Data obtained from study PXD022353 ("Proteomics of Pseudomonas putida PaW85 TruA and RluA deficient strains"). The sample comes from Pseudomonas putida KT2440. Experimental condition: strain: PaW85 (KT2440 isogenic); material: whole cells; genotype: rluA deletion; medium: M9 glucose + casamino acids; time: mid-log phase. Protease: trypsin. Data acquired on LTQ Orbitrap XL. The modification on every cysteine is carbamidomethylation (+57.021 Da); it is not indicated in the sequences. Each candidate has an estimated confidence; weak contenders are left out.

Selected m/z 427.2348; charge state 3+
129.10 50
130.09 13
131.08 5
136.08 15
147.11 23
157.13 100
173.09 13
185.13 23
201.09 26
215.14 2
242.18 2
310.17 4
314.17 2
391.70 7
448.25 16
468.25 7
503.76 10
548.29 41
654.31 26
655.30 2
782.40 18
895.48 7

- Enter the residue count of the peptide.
  Its length is 12 residues.

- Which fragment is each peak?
    147.11 y1 +K
  310.17 y2 +Y
  468.25 y4 +GT
  654.31 y6 +AD
  782.40 y7 +K
  391.70 y7^2
  895.48 y8 +I
  448.25 y8^2
  548.29 y10^2 +AE
  185.13 b2 +AL
  129.10 y1-H2O
  130.09 y1-NH3
  503.76 y9-H2O^2
  157.13 a2
  173.09 AE-CO internal
  201.09 AE internal
  242.18 IK internal
  314.17 LAE internal
  136.08 Y immonium

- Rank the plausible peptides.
    ALAEIKADGTYK - 0.99